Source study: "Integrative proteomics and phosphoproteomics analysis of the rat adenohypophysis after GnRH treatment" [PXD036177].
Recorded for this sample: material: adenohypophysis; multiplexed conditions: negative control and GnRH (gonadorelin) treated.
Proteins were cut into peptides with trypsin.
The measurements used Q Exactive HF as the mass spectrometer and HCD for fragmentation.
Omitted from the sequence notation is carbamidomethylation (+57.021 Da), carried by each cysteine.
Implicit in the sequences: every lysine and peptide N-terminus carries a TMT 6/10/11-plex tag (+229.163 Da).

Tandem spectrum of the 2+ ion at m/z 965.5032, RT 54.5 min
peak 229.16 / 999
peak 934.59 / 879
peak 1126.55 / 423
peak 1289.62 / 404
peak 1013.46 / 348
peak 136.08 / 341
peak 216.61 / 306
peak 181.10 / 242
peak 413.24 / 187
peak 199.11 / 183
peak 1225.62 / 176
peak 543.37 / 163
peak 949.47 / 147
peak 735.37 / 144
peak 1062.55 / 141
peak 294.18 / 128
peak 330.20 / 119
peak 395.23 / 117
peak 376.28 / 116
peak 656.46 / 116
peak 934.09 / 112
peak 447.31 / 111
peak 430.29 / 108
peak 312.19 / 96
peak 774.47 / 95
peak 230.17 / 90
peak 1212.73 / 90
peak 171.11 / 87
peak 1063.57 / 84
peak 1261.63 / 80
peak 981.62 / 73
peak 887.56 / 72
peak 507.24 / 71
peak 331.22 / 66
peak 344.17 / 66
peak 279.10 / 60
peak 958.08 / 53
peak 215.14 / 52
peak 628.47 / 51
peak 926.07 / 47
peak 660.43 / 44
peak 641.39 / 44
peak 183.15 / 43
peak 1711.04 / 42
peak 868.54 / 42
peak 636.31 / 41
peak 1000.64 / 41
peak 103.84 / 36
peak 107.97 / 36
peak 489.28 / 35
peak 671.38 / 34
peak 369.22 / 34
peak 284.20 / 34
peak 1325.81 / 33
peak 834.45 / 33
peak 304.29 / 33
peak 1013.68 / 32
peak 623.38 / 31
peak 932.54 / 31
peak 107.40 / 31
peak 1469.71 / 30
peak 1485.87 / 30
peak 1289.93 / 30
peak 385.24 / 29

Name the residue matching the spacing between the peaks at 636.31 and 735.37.
They sit 99.06 apart, and that matches valine (V) (residue mass 99.07).

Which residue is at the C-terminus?
Leucine or isoleucine, symbol L/I.

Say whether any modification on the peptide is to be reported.
Yes, the peptide is modified: oxidation on M3.

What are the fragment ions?
229.16,y2 +PL
330.20,y3 +T
641.39,y6 +PTL
489.28,b2 +VC
636.31,b3 +M(ox)
735.37,b4 +V
1013.46,b6 +YD
1126.55,b7 +L
1289.62,b8 +Y
312.19,y3-H2O
623.38,y6-H2O
671.38,b4-CH4SO
949.47,b6-CH4SO
1225.62,b8-CH4SO
1469.71,b10-H2O
413.24,PTLT internal
136.08,imm. Y
230.17,cleaved tag

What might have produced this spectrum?
VCM(ox)VYDLYPTLTPL, probability 0.99

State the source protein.
Bifunctional purine biosynthesis protein ATIC (Atic, O35567), residues 286 to 299.

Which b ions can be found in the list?
b2, b3, b4, b6, b7 and b8.

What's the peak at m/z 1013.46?
That peak, m/z 1013.46, is b6: the first 6 residues (VCMVYD), charge 1+.